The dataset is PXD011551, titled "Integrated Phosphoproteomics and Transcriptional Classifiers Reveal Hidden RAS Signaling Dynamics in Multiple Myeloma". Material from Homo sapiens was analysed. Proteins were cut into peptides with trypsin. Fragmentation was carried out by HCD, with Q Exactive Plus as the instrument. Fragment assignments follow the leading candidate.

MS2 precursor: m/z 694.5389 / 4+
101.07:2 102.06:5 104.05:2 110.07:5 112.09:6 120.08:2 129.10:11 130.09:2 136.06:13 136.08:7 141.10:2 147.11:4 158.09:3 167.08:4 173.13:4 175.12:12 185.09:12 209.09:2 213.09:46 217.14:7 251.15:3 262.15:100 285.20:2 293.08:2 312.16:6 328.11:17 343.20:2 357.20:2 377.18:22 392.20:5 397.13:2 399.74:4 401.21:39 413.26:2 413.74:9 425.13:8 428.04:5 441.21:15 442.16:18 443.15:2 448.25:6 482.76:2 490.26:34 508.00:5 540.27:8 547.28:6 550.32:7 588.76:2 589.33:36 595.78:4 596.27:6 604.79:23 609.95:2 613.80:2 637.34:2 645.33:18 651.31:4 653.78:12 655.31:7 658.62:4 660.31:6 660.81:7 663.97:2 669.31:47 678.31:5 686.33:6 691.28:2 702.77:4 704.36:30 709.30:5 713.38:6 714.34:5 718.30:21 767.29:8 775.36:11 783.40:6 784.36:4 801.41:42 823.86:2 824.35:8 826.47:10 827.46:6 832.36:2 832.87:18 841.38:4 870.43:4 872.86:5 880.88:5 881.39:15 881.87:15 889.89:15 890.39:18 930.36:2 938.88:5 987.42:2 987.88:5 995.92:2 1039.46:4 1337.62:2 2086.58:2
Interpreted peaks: y1 175.12 | y2 262.15 | y3 377.18 | y4 490.26 | y5 589.33 | y6 704.36 | y7 801.41 | y7²⁺ 401.21 | b2 285.20 | b3 413.26 | b4 550.32 | b5 713.38 | b5²⁺ 357.20 | b6 826.47 | b6²⁺ 413.74 | b10²⁺ 702.77 | b11²⁺ 767.29 | y1-NH3 158.09 | y7-H2O 783.40 | y7-H2O²⁺ 392.20 | b7-H3PO4²⁺ 448.25 | b9-H3PO4²⁺ 596.27 | b10-H3PO4²⁺ 653.78 | b11-H3PO4²⁺ 718.30 | b13-H3PO4²⁺ 824.35 | b15-H3PO4²⁺ 938.88 | int. PD-CO 185.09 | int. PD 213.09 | int. PDV 312.16 | int. PDD 328.11 | int. PDDN 442.16 | int. PDVLD 540.27 | imm. Q 101.07 | imm. E 102.06 | imm. H 110.07 | imm. R-NH3 112.09 | imm. Y 136.08
Best match: RKQHYLS[+79.9663]S[+79.9663]EDEPDDNPDVLDSR
Certainty: 0.99
Modified residues: phosphorylation on S7 and phosphorylation on S8
Formula: C108H169N33O49P2
Mass error: +1.5 ppm
Share of listed intensity explained: 58%
Bonds covered: 14 of 21
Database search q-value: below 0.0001
Precursor neutral mass: 2774.126 Da
Stretches of unproven order: R1-K2, S7-D10, P12-N15